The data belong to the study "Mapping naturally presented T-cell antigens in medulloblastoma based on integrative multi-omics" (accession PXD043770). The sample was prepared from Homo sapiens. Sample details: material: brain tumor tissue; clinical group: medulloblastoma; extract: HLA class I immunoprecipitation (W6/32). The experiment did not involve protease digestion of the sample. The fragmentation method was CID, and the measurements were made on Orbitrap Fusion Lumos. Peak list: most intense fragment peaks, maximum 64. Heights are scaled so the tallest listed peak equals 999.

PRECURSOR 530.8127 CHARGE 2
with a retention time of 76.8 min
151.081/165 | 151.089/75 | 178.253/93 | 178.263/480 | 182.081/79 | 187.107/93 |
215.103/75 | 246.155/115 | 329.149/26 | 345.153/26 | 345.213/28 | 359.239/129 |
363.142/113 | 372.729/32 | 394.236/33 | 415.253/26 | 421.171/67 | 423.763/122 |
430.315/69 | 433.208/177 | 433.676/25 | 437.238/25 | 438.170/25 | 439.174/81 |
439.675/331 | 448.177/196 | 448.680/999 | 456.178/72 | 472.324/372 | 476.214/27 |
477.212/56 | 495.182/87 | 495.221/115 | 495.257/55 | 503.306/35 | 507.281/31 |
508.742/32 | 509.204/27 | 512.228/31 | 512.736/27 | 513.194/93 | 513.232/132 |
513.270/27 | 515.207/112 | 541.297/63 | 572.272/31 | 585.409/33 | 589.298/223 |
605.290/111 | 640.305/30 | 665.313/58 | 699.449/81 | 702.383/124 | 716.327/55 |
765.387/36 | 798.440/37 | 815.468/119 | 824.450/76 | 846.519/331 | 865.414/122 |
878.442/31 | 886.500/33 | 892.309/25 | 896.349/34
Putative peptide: DVFNIILAR
Confidence: 99%
Backbone bonds with an ion: 7 of 8
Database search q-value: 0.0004
Source protein: Intermembrane lipid transfer protein VPS13C (VPS13C, Q709C8)
Location: 437-445
Order taken from the database: D1-V2
Assigned peaks: 187.107 -> a2, 215.103 -> b2, 246.155 -> y2, 359.239 -> y3, 415.253 -> y7-NH3 2+, 423.763 -> y7 2+, 472.324 -> y4, 476.214 -> b4, 572.272 -> b5-NH3, 585.409 -> y5, 589.298 -> b5, 699.449 -> y6, 702.383 -> b6, 798.440 -> b7-NH3, 815.468 -> b7, 846.519 -> y7, 886.500 -> b8